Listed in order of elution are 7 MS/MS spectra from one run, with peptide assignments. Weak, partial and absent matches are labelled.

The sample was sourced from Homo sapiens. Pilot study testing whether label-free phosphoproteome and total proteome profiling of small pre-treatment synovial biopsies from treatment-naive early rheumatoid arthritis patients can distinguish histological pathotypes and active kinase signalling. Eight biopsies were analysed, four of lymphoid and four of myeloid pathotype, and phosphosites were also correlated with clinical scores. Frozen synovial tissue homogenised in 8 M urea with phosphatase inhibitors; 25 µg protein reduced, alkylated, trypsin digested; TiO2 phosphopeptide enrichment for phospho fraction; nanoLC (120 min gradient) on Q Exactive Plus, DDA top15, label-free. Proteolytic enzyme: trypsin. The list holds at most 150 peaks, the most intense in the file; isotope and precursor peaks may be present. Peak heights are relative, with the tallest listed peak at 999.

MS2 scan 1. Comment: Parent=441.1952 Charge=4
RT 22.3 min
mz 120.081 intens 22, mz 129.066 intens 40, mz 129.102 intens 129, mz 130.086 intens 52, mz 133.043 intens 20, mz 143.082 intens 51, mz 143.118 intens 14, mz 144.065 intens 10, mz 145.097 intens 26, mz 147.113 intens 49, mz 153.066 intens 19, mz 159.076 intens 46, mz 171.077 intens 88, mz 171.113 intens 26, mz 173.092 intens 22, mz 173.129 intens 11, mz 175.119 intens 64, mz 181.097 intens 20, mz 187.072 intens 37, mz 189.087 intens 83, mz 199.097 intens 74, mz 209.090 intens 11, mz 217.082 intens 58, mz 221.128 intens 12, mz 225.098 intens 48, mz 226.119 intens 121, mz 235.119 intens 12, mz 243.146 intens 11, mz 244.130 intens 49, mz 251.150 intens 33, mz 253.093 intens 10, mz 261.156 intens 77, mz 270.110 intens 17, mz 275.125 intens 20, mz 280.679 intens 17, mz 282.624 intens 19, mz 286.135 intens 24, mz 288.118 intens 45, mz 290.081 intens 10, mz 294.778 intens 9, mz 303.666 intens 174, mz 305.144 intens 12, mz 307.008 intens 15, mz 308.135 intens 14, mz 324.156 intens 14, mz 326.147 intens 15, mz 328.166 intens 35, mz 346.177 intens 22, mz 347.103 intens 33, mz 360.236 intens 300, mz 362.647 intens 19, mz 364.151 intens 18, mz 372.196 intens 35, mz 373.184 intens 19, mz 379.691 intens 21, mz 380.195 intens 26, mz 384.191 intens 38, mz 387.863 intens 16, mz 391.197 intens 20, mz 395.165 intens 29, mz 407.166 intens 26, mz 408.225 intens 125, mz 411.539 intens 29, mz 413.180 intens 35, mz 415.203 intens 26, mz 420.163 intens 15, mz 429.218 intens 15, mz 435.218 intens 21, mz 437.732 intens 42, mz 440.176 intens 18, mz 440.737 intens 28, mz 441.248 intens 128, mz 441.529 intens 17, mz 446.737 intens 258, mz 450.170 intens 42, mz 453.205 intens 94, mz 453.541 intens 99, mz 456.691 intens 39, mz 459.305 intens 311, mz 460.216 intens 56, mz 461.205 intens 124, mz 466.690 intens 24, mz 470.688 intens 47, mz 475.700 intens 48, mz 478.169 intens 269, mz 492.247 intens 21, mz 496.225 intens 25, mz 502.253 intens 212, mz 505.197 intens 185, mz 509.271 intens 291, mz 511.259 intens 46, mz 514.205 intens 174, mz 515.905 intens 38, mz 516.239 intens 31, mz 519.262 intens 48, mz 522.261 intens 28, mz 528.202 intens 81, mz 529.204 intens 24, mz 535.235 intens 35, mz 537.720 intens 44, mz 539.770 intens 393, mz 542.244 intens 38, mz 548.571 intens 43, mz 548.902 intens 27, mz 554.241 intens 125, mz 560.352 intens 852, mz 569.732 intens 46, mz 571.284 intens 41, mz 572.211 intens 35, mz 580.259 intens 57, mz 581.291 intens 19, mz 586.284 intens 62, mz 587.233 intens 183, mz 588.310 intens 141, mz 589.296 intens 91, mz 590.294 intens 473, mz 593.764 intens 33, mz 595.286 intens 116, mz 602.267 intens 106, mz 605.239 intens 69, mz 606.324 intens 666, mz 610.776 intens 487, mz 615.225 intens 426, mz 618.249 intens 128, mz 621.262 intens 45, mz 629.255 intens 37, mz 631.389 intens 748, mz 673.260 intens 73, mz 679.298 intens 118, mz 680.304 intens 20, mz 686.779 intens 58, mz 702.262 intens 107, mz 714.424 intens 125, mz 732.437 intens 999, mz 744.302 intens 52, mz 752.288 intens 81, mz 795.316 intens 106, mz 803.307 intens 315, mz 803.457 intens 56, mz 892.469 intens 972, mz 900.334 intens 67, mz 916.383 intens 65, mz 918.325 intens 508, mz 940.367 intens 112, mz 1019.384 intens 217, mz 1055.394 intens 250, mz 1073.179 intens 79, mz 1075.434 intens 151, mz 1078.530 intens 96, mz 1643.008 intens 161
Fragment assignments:
| m/z | ion |
|---|---|
| 120.081 | immonium F |
| 129.102 | y1-H2O |
| 130.086 | y1-NH3 |
| 147.113 | y1 |
| 189.087 | a2 |
| 217.082 | b2 |
| 243.146 | y2-H2O |
| 244.130 | y2-NH3 |
| 261.156 | y2 |
| 303.666 | y5++ |
| 308.135 | int. TSH-H2O |
| 326.147 | int. TSH |
| 328.166 | int. PTF-H2O |
| 346.177 | int. PTF |
| 372.196 | y6++ |
| 391.197 | y3-NH3 |
| 408.225 | y3 |
| 453.205 | y11+++ |
| 453.541 | y11+++ 13C |
| 460.216 | int. PTFN |
| 478.169 | int. HD[-18.0106]QD |
| 492.247 | y4-NH3 |
| 509.271 | y4 |
| 515.905 | y13+++ |
| 516.239 | y13+++ 13C |
| 542.244 | y9++ |
| 554.241 | y14+++ |
| 588.310 | y5-H2O |
| 589.296 | y5-NH3 |
| 602.267 | y10-NH3++ |
| 606.324 | y5 |
| 610.776 | y10++ |
| 618.249 | b11-H2O++ |
| 679.298 | y11++ |
| 1019.384 | b9 |
Suggested sequence: TDTSHHD[-18.0106]QDHPTFNK
Estimated confidence: 45%
Lower-ranked matches: TDTSHHDQD[-18.0106]HPTFNK, probability 45%

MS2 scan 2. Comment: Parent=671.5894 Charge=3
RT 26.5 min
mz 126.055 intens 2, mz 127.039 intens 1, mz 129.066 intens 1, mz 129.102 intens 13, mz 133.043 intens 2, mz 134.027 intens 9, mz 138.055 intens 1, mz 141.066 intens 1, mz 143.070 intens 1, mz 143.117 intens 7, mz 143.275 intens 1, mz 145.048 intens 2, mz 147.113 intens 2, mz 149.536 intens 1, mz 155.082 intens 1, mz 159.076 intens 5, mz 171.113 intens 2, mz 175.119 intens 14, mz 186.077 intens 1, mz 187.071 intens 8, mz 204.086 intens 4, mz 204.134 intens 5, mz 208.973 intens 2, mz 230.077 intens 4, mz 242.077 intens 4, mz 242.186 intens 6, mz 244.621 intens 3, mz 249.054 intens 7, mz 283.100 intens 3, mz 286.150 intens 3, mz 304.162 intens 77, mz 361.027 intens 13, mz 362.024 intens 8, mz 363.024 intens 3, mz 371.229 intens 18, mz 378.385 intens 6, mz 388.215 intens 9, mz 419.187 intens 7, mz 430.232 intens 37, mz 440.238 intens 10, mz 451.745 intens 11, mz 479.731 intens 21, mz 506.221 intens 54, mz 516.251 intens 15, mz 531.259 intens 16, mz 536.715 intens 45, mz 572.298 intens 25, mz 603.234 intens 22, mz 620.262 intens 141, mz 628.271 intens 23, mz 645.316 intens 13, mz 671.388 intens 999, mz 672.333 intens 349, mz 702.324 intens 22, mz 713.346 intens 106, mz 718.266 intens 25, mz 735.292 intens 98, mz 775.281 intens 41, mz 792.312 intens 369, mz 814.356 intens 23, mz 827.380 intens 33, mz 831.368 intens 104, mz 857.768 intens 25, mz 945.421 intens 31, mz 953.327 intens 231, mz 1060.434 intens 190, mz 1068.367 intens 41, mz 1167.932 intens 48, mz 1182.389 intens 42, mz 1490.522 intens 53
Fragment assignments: no ion series assigned
Suggested sequence: unidentified

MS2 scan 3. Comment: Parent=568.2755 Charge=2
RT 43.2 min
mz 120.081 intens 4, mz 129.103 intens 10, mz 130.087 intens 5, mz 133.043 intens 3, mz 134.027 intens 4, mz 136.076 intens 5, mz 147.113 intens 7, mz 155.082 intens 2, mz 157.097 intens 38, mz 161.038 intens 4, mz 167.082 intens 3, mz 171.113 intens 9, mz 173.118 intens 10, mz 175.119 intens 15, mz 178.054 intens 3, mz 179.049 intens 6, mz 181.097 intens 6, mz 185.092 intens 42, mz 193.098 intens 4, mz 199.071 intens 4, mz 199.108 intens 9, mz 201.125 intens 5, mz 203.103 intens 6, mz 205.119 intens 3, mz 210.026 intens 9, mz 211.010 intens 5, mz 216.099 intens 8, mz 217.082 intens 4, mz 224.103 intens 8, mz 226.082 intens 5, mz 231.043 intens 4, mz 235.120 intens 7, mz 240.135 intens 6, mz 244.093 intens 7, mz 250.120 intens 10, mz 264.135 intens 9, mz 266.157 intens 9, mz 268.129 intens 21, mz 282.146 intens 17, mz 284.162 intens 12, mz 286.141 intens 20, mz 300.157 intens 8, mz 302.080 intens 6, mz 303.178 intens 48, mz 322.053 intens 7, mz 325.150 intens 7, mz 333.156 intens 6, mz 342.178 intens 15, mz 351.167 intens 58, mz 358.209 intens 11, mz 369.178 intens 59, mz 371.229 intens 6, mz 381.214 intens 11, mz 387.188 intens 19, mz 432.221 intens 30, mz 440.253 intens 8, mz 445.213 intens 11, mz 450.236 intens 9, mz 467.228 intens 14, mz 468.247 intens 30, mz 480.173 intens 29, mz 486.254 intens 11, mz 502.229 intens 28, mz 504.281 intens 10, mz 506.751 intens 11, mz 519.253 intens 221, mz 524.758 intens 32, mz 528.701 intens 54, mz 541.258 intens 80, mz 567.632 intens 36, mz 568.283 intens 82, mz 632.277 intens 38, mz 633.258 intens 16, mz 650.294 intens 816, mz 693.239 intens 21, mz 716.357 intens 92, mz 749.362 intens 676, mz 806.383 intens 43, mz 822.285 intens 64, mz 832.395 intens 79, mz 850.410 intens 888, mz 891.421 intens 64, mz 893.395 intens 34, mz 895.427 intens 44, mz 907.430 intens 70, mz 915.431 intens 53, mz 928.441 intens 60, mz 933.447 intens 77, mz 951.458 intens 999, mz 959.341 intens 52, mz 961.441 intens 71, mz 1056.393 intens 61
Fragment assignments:
| m/z | ion |
|---|---|
| 157.097 | a2 |
| 167.082 | b2-H2O |
| 171.113 | int. PT-CO |
| 175.119 | y1 |
| 181.097 | int. PT-H2O |
| 185.092 | b2 |
| 199.071 | int. SE-H2O |
| 199.108 | int. PT |
| 201.125 | int. TV |
| 203.103 | int. TT |
| 217.082 | int. SE |
| 268.129 | b3-H2O |
| 282.146 | int. PTT-H2O |
| 286.141 | b3 |
| 300.157 | int. PTT |
| 303.178 | y3 |
| 369.178 | b4-H2O |
| 387.188 | b4 |
| 432.221 | y4 |
| 467.228 | y9-H2O++ |
| 468.247 | b5-H2O |
| 486.254 | b5 |
| 502.229 | y5-NH3 |
| 519.253 | y5 |
| 524.758 | y10++ |
| 632.277 | y6-H2O |
| 650.294 | y6 |
| 749.362 | y7 |
| 832.395 | y8-H2O |
| 850.410 | y8 |
| 933.447 | y9-H2O |
| 951.458 | y9 |
Suggested sequence: SPTTVMSEGAR
Estimated confidence: 99%

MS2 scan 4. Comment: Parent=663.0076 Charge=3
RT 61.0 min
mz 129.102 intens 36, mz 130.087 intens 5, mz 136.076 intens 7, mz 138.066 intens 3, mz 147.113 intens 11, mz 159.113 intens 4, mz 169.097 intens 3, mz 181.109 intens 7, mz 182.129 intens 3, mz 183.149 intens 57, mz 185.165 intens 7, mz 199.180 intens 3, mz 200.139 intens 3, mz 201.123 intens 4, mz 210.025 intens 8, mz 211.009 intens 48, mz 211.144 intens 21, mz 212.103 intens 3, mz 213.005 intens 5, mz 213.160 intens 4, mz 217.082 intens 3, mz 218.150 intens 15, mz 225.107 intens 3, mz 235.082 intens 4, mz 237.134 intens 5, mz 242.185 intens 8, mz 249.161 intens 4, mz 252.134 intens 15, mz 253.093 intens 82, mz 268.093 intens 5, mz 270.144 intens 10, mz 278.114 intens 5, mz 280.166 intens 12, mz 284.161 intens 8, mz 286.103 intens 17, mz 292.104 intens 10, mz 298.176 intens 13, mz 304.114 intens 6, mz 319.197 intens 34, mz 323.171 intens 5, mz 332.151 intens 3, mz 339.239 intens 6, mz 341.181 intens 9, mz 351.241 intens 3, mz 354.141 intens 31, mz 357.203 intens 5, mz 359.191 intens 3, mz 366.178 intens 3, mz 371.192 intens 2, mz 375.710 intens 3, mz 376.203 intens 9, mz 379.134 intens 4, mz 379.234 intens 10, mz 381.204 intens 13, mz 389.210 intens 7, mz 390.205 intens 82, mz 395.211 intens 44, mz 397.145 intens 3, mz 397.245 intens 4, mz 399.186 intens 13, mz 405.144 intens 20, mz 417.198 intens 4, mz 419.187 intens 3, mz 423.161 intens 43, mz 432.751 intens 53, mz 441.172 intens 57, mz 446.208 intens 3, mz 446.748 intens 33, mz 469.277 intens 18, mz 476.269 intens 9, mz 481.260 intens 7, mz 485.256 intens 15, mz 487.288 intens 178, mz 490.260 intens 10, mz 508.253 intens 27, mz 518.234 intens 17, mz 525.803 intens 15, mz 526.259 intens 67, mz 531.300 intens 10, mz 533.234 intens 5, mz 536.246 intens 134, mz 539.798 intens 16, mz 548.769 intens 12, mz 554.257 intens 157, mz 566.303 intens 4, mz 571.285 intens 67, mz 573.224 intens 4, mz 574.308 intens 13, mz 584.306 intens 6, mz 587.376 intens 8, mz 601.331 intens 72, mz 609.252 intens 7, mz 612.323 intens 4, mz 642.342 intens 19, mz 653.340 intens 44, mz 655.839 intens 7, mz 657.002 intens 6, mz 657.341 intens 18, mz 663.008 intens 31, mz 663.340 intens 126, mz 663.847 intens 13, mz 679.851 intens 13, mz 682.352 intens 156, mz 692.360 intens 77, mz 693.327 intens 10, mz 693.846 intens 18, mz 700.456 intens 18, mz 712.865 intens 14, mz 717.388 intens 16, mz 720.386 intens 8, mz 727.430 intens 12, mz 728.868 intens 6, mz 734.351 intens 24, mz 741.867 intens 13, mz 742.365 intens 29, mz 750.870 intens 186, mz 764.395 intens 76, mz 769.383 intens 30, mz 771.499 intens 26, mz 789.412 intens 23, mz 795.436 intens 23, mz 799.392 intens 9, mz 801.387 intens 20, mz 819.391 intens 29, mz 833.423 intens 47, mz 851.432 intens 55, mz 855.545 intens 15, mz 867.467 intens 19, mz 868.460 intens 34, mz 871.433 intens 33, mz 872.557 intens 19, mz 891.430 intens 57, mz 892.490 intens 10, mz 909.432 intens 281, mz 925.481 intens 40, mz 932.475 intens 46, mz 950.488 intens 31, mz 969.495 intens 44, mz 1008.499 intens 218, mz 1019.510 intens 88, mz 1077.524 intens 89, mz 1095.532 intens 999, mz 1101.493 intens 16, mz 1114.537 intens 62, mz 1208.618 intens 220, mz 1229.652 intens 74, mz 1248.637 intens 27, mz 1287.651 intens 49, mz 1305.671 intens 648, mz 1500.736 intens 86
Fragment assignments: no ion series assigned
Suggested sequence: unassigned

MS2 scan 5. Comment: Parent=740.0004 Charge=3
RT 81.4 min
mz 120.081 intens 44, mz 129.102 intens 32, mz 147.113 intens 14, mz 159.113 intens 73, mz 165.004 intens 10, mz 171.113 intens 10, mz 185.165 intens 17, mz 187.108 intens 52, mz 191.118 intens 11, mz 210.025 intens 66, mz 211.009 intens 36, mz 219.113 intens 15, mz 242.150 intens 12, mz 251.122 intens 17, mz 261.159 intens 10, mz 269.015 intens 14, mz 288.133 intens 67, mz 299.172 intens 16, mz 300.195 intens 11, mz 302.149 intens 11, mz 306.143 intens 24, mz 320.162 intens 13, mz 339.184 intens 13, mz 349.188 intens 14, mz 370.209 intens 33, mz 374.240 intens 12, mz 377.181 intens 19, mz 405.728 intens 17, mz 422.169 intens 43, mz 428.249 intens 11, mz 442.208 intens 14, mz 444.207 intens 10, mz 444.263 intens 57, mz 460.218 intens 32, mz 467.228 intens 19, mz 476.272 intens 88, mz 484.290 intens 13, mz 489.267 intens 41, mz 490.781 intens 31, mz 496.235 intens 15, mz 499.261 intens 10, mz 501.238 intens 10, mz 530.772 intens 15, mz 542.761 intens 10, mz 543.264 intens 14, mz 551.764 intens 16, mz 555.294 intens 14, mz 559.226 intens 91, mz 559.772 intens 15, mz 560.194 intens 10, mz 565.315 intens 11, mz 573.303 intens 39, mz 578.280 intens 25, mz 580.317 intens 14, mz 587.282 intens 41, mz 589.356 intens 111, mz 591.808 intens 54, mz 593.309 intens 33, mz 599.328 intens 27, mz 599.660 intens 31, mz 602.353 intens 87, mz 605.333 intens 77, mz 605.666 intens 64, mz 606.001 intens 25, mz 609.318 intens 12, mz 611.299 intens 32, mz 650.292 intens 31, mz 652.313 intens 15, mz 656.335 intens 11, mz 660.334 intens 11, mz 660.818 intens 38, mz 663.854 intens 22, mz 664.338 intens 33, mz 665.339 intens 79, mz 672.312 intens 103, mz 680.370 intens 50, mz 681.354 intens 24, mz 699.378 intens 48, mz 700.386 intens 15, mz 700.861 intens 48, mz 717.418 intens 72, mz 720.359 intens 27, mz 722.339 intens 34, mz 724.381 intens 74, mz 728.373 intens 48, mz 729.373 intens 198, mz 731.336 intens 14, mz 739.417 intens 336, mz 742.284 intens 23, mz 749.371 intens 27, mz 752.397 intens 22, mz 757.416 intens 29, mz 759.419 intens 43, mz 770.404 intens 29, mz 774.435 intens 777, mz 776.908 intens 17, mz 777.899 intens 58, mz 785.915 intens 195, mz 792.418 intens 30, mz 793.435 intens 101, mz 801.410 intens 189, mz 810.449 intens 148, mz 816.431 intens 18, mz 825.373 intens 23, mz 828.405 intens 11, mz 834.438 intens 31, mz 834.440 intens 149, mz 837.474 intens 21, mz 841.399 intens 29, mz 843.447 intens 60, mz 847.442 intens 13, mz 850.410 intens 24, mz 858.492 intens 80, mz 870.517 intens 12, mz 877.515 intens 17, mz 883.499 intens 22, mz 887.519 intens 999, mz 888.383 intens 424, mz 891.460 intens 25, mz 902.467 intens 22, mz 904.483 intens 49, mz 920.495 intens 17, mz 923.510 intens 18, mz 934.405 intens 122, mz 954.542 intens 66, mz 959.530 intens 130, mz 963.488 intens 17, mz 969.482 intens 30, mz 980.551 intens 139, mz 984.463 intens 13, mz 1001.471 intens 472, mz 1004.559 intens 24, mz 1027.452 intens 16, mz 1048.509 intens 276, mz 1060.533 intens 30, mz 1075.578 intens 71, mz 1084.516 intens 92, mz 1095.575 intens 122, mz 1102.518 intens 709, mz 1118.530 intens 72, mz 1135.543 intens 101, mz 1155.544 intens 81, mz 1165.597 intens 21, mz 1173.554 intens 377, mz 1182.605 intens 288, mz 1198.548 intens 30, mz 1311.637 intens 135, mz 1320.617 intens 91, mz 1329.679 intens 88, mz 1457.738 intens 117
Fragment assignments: no ion series assigned
Suggested sequence: no peptide assigned

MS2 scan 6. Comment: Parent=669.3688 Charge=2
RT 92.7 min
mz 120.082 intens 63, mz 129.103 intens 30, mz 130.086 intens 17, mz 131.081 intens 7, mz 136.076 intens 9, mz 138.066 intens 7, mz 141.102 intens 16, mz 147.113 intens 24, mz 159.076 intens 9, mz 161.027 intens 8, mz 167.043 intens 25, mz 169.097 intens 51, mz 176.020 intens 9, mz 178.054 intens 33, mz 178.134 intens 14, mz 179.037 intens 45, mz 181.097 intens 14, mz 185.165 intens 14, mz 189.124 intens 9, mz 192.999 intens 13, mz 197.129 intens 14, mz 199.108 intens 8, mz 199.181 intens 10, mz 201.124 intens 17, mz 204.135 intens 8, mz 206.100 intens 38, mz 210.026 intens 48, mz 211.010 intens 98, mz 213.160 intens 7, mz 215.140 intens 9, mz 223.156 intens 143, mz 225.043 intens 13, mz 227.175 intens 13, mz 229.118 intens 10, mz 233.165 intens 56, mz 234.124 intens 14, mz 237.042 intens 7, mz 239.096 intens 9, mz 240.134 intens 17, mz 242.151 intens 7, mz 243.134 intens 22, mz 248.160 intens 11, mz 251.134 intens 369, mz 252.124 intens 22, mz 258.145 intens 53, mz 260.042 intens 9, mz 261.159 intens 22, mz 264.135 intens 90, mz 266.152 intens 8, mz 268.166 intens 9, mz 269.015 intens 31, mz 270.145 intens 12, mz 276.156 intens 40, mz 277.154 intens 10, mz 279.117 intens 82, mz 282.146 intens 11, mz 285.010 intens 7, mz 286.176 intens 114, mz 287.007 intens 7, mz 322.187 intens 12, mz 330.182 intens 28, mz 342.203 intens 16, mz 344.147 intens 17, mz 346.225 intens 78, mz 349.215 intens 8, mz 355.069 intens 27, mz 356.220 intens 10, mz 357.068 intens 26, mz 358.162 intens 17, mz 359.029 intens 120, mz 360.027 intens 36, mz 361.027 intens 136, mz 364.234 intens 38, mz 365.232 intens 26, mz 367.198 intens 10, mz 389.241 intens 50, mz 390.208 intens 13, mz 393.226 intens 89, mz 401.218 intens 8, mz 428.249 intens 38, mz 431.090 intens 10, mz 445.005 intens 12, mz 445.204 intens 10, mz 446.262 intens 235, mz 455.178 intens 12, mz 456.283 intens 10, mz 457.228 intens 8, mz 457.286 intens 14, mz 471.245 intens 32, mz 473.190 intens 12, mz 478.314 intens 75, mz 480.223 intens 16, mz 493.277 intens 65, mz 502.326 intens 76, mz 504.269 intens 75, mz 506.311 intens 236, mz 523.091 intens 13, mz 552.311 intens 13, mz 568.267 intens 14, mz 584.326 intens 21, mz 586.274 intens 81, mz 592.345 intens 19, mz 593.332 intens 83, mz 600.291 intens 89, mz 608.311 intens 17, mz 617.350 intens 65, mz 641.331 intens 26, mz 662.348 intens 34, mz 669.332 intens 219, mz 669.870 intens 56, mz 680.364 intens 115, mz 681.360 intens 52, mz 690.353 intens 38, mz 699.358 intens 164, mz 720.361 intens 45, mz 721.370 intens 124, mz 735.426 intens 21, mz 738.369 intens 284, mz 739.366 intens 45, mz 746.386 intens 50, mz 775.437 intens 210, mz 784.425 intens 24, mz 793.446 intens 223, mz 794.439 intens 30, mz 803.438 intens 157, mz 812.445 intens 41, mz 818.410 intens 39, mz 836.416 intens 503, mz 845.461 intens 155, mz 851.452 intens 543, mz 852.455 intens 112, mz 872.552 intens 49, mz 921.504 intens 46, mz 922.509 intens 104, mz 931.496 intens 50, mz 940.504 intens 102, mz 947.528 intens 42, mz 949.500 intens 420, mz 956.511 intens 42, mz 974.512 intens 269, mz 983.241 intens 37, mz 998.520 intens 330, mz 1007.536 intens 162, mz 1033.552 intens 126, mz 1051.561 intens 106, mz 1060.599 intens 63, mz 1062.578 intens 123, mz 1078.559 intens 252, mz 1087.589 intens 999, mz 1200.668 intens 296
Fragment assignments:
| m/z | ion |
|---|---|
| 129.103 | y1-H2O |
| 130.086 | y1-NH3 |
| 147.113 | y1 |
| 223.156 | a2 |
| 258.145 | y2-H2O |
| 276.156 | y2 |
| 342.203 | int. LEV |
| 344.147 | int. VED |
| 346.225 | b3-H2O |
| 356.220 | int. LLE |
| 358.162 | int. EVE |
| 364.234 | b3 |
| 389.241 | y3 |
| 457.228 | int. VEDL |
| 471.245 | int. LEVE |
| 473.190 | int. EVED |
| 493.277 | b4 |
| 502.326 | y4 |
| 592.345 | b5 |
| 617.350 | y5 |
| 746.386 | y6 |
| 818.410 | b7-H2O |
| 836.416 | b7 |
| 845.461 | y7 |
| 921.504 | a8 |
| 931.496 | b8-H2O |
| 949.500 | b8 |
| 974.512 | y8 |
| 1062.578 | b9 |
| 1087.589 | y9 |
| 1200.668 | y10 |
Suggested sequence: HLLEVEDLLQ[+0.9840]K
Estimated confidence: 99%

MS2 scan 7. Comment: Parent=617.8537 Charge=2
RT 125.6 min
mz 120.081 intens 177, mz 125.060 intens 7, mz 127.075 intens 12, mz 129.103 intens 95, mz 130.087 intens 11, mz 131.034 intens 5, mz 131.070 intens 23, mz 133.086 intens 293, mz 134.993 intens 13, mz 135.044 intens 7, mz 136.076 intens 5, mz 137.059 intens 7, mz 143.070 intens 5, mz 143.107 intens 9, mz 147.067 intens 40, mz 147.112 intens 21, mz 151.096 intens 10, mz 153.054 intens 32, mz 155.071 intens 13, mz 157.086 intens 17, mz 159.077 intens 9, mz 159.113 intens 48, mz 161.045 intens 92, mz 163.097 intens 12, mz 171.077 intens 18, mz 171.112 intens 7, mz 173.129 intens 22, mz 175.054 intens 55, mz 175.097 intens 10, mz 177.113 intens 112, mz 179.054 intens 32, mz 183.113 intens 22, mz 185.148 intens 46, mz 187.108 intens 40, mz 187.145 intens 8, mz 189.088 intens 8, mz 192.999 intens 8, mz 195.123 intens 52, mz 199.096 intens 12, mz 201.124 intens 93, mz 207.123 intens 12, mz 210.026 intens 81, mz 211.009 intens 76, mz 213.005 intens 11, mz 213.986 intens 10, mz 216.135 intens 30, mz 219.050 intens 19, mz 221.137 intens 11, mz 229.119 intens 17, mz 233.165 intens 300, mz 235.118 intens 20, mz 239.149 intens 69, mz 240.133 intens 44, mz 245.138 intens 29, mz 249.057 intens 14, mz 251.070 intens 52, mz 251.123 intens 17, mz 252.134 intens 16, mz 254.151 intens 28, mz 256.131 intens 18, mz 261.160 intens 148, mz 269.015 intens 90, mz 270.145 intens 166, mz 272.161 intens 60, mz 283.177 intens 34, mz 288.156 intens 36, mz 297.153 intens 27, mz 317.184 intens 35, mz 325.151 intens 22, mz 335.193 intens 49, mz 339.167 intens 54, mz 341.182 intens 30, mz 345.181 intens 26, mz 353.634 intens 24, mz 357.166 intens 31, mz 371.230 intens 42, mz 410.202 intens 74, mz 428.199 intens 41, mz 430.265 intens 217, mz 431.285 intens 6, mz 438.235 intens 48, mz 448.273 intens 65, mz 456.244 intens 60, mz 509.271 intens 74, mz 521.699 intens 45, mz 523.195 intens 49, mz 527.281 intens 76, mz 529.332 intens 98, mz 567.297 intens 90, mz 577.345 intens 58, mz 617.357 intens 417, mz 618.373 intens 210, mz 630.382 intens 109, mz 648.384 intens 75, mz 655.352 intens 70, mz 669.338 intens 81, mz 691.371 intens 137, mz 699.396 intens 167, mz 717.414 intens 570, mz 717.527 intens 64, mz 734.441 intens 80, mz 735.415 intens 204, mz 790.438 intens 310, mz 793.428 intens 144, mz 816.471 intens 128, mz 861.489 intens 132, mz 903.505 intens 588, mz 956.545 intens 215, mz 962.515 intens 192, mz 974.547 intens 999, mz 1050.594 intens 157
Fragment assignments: no ion series assigned
Suggested sequence: no peptide assigned